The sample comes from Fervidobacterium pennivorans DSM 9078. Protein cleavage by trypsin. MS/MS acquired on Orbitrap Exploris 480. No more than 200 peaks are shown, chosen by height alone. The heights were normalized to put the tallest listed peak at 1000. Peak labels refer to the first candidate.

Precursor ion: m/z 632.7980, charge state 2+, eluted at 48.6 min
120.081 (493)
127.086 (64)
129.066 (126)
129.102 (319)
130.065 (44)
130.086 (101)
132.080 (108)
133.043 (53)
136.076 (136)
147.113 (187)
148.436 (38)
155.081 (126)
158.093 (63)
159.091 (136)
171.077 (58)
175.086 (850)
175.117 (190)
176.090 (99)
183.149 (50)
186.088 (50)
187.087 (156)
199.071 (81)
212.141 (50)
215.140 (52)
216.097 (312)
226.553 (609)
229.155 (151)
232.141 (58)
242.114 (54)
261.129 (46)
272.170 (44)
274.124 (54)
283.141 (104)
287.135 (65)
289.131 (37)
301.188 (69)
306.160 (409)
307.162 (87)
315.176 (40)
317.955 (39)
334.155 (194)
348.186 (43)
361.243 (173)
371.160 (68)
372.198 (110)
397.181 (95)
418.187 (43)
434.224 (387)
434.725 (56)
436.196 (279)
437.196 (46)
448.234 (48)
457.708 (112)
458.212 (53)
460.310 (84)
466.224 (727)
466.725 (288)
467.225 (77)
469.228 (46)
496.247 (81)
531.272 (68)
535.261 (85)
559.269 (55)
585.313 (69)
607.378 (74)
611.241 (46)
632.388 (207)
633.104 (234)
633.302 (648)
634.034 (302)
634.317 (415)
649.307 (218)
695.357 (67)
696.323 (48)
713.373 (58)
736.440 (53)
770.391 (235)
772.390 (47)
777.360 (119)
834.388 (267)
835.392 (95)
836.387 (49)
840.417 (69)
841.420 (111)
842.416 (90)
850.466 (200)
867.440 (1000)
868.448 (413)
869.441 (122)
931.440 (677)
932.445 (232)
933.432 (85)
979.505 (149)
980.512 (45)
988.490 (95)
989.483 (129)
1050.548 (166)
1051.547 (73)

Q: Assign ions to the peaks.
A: 175.117 -> y_1; 232.141 -> y_2; 436.196 -> y_4; 535.261 -> y_5; 649.307 -> y_6; 777.360 -> y_7; 834.388 -> y_8; 931.440 -> y_9; 466.224 -> y_9++; 559.269 -> y_10++; 334.155 -> b_2; 158.093 -> y_1-NH3; 315.176 -> y_3-CH4SO; 372.198 -> y_4-CH4SO; 418.187 -> y_4-H2O; 585.313 -> y_6-CH4SO; 770.391 -> y_8-CH4SO; 867.440 -> y_9-CH4SO; 434.224 -> y_9-CH4SO++; 457.708 -> y_9-NH3++; 306.160 -> a_2; 283.141 -> int. PGQ; 397.181 -> int. PGQN; 496.247 -> int. PGQNV; 120.081 -> Imm-F; 159.091 -> Imm-W; 307.162 -> a_2 13C; 434.725 -> y_9-CH4SO++ 13C; 437.196 -> y_4 13C; 458.212 -> y_9-NH3++ 13C; 466.725 -> y_9++ 13C; 467.225 -> y_9++ 13C2; 835.392 -> y_8 13C; 868.448 -> y_9-CH4SO 13C; 932.445 -> y_9 13C

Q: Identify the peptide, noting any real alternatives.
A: FWPGQNVGM[Oxidation]GR [confident]
Probable co-eluting peptide: TNAENEFVTIK [z=2] - 147.113 -> y_1; 216.097 -> b_2; 287.135 -> b_3; 361.243 -> y_3; 460.310 -> y_4; 607.378 -> y_5; 850.466 -> y_7; 979.505 -> y_8; 1050.548 -> y_9